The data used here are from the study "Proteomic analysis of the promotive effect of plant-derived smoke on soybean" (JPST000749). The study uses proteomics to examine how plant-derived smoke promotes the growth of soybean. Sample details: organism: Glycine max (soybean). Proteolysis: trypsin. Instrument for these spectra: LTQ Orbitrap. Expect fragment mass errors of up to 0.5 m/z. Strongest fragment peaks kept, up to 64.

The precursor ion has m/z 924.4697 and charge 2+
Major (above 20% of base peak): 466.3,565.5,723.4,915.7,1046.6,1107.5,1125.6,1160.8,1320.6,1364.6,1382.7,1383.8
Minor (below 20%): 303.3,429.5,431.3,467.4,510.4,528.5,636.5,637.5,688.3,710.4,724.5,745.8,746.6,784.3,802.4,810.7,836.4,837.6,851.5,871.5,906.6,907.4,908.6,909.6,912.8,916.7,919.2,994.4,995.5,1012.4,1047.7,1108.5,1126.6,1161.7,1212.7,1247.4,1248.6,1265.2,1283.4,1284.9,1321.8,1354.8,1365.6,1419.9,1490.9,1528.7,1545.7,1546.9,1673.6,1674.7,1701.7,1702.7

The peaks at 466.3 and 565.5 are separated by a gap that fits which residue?
Peak-to-peak difference 99.2; matches valine (V), residue mass 99.1.

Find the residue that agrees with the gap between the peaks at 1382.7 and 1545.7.
A gap of 163.0 fits tyrosine (Y), residue mass 163.1.

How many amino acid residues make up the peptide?
16 amino acid residues.

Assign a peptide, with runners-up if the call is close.
EVEAVC(cam)NPIISAVYQR
Est. probability: 0.99
Lower-ranked matches: none

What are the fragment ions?
303.3 y2+, 466.3 y3+, 467.4 y3+ iso1, 510.4 b5-H2O+, 528.5 b5+, 565.5 y4+, 636.5 y5+, 637.5 y5+ iso1, 688.3 b6+, 710.4 y12++, 723.4 y6+, 724.5 y6+ iso1, 745.8 y13++, 784.3 b7-H2O+, 802.4 b7+, 810.7 y14++, 836.4 y7+, 837.6 y7+ iso1, 871.5 a8+, 915.7 precursor-H2O++, 994.4 b9-H2O+, 1012.4 b9+, 1046.6 y9+, 1047.7 y9+ iso1, 1107.5 b10-H2O+, 1125.6 b10+, 1126.6 b10+ iso1, 1160.8 y10+, 1161.7 y10+ iso1, 1212.7 b11+, 1320.6 y11+, 1354.8 a13+, 1364.6 b13-H2O+, 1382.7 b13+, 1383.8 b13+ iso1, 1490.9 y13+, 1528.7 b14-NH3+, 1545.7 b14+, 1546.9 b14+ iso1

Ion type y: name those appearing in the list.
y2, y3, y4, y5, y6, y7, y9, y10, y11, y12, y13 and y14.

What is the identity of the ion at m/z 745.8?
m/z 745.8: y13++, the last 13 residues (AVCNPIISAVYQR), charge 2+.

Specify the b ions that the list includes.
b5, b6, b7, b9, b10, b11, b13 and b14.